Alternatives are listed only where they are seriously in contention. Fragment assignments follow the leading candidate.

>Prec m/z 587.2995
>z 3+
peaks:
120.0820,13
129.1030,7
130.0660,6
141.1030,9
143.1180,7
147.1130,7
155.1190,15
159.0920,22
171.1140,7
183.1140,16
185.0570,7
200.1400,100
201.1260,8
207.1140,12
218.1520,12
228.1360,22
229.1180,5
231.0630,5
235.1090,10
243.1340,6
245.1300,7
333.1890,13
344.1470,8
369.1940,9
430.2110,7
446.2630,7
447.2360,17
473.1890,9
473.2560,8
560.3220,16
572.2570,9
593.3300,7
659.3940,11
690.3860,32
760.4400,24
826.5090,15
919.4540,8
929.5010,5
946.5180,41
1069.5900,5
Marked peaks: 120.0820 -> imm(F), 129.1030 -> y1-H2O, 147.1130 -> y1, 200.1400 -> y2-H2O, 201.1260 -> y2-NH3, 218.1520 -> y2, 231.0630 -> b2, 344.1470 -> b3, 446.2630 -> y4, 473.1890 -> b4, 572.2570 -> b5, 593.3300 -> y5, 690.3860 -> y6, 919.4540 -> y8
Best hit: DDIEVVAVNDPFIDAK [0.99]
Modified residues: none; Error: +5.2 ppm; Explained intensity: 42%; Cleavages seen: 10 of 15; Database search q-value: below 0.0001; Order not fixed by the main ion series: V6-V8, N9-D10, I13-D14

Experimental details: Sampled organism(s): Arabidopsis thaliana. Sample details: strain: Col-0; genotype: wild type; material: seedlings (cotyledons); treatment: lincomycin; time: 6 days after sowing; extract: soluble protein fraction. Cleaved with trypsin. Measured on Q Exactive.